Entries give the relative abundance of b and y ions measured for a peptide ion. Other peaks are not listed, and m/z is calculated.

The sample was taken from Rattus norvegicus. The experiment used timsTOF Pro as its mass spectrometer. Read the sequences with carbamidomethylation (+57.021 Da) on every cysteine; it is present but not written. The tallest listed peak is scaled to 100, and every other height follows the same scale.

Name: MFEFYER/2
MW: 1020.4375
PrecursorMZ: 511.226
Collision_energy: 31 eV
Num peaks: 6
304.162 13 y2
408.159 13 b3
467.225 19 y3
614.293 31 y4
743.336 100 y5
890.404 32 y6

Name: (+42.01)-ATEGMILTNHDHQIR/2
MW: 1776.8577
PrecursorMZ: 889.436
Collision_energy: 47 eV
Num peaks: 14
401.167 100 b4
532.207 91 b5
553.320 96 y4
668.347 93 y5
758.375 80 b7
805.406 65 y6
919.449 70 y7
1020.497 16 y8
1110.525 41 b10
1133.581 55 y9
1225.552 32 b11
1246.665 16 y10
1377.706 26 y11
1434.727 75 y12

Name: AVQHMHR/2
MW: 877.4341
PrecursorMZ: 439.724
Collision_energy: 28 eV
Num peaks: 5
312.178 51 y2
443.218 43 y3
567.271 51 b5
580.277 100 y4
708.336 27 y5

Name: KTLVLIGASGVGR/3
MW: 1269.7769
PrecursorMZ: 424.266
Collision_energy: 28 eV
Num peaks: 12
331.209 40 y3
343.234 62 b3
388.230 100 y4
442.302 49 b4
475.262 70 y5
546.299 35 y6
555.386 79 b5
603.321 89 y7
716.405 82 y8
725.492 17 b7
796.529 32 b8
829.489 36 y9

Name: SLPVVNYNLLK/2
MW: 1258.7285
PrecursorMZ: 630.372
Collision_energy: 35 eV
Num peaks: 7
260.197 60 y2
487.324 64 y4
650.387 48 y5
764.430 100 y6
863.499 48 y7
962.567 33 y8
1059.620 85 y9

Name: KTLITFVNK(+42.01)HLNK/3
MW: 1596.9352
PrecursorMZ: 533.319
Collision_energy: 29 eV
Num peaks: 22
261.156 32 y2
374.240 36 y3
447.761 83 y7(2+)
456.318 23 b4
511.299 100 y4
521.296 45 y8(2+)
557.366 73 b5
571.819 65 y9(2+)
612.859 48 b10(2+)
628.362 58 y10(2+)
669.401 30 b11(2+)
681.404 27 y5
684.904 44 y11(2+)
704.434 36 b6
726.422 27 b12(2+)
735.427 58 y12(2+)
795.447 43 y6
803.503 32 b7
894.516 53 y7
1041.584 43 y8
1087.651 68 b9
1142.632 4 y9

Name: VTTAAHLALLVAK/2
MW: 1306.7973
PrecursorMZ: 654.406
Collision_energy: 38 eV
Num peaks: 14
218.150 100 y2
430.302 61 y4
581.304 21 b6
614.424 38 y6
694.388 53 b7
727.508 37 y7
765.425 72 b8
864.567 82 y8
878.509 51 b9
935.604 70 y9
991.594 46 b10
1006.641 38 y10
1090.662 45 b11
1107.688 24 y11

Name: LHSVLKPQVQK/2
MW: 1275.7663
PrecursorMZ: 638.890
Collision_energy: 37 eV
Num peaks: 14
251.150 90 b2
275.171 78 y2
338.182 57 b3
374.240 16 y3
437.251 100 b4
550.335 10 b5
599.351 35 y5
678.430 79 b6
727.446 60 y6
840.530 79 y7
903.541 45 b8
939.599 38 y8
1002.609 35 b9
1026.631 22 y9

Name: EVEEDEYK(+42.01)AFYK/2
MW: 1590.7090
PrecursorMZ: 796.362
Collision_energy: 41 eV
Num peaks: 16
229.118 40 b2
310.176 39 y2
358.161 58 b3
457.245 64 y3
487.203 24 b4
528.282 100 y4
602.230 39 b5
698.387 48 y5
731.273 27 b6
861.451 53 y6
894.336 37 b7
990.493 31 y7
1064.442 29 b8
1105.520 28 y8
1234.563 39 y9
1363.605 22 y10